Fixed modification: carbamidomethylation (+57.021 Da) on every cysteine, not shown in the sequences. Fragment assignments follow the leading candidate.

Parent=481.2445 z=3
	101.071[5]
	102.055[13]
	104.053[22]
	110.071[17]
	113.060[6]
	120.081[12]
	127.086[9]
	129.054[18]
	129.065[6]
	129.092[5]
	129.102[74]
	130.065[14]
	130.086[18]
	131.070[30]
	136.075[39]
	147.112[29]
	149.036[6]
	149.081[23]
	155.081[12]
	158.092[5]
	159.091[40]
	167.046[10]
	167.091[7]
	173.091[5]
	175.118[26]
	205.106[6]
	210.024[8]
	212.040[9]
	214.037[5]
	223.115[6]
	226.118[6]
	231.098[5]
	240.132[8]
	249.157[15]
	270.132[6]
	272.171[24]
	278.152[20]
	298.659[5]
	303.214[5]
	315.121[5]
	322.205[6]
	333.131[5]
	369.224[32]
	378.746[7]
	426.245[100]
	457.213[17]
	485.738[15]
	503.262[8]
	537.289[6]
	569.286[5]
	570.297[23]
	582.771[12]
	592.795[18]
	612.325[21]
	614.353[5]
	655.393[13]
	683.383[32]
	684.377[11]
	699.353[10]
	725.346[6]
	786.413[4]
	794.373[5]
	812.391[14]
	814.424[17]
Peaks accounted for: a1+ = 102.055, y1-NH3+ = 158.092, imm W = 159.091, y1+ = 175.118, b2-H2O+ = 240.132, y2+ = 272.171, b5-H2O++ = 298.659, y3+ = 369.224, y4+ = 426.245, y10++ = 592.795, y5+ = 612.325, y6+ = 699.353, b7-H2O+ = 812.391
Best match: EKAREESWGPPR - 0.99
Precursor mass error: +0.5 ppm | Explained intensity: 32% | Bonds covered: 7 of 11 | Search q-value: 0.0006 | Protein: Eukaryotic translation initiation factor 3 subunit A (Eif3a, P23116) | Location: 1143-1154 | Protein's organism: Mus musculus | Measured neutral mass: 1440.712 Da | Order taken from the database: E1-K2, A3-E6

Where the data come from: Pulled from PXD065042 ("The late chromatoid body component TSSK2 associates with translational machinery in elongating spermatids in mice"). Organism: Mus musculus. The sample: strain: C57BL/6; material: testis lysate; treatment: anti-TSSK2 immunoprecipitation; extract: co-immunoprecipitation on Protein G beads. Digestion enzyme: trypsin. These are HCD spectra acquired on Q Exactive HF.